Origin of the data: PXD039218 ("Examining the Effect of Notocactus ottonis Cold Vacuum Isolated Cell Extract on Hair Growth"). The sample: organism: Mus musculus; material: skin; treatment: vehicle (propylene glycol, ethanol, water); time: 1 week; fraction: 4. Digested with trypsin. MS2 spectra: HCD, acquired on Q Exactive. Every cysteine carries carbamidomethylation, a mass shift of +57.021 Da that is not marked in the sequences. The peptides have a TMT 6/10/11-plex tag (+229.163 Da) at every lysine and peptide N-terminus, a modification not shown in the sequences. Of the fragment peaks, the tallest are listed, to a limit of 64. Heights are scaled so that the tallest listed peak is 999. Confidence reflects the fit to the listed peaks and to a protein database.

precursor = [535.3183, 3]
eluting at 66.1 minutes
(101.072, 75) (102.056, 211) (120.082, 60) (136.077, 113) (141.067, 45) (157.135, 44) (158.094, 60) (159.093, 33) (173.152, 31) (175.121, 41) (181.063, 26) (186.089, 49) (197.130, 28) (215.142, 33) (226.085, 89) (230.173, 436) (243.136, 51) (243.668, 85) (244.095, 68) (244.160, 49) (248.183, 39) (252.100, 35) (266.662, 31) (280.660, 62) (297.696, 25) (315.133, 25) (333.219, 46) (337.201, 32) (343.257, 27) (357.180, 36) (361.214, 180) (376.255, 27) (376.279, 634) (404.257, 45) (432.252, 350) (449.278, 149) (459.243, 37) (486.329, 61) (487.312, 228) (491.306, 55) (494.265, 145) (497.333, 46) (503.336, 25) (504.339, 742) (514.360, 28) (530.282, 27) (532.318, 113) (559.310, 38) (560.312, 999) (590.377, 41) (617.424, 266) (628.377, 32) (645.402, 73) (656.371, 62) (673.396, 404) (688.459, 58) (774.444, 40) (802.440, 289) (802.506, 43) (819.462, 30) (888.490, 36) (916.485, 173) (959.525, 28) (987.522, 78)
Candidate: MAQLENALQK
Conf.: very strong
Elemental formula: C64[13C]8H124N16[15N]2O20S | Calculated mass: 1602.9169 Da | Precursor mass error: +10.1 ppm | Intensity explained: 81% | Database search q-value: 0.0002 | Protein match: Keratin, type II cytoskeletal 80 (Krt80, Q0VBK2)
Peak annotations:
560.312  b3
504.339  y2
376.279  y1
230.173  tag ion
673.396  b4
432.252  b2
802.440  b5
617.424  y3
487.312  y2-NH3
102.056  imm. E
361.214  b1
916.485  b6
532.318  a3
226.085  int. EN-H2O
987.522  b7
101.072  imm. Q
645.402  a4
244.095  int. EN
656.371  b4-NH3
486.329  y2-H2O
158.094  int. NA-CO
688.459  y4
243.136  int. LE
186.089  int. NA
244.160  y2-NH3^2
333.219  a1
404.257  a2
802.506  y5
774.444  a5
357.180  int. LEN
888.490  a6
215.142  int. LE-CO
959.525  a7
315.133  int. ENA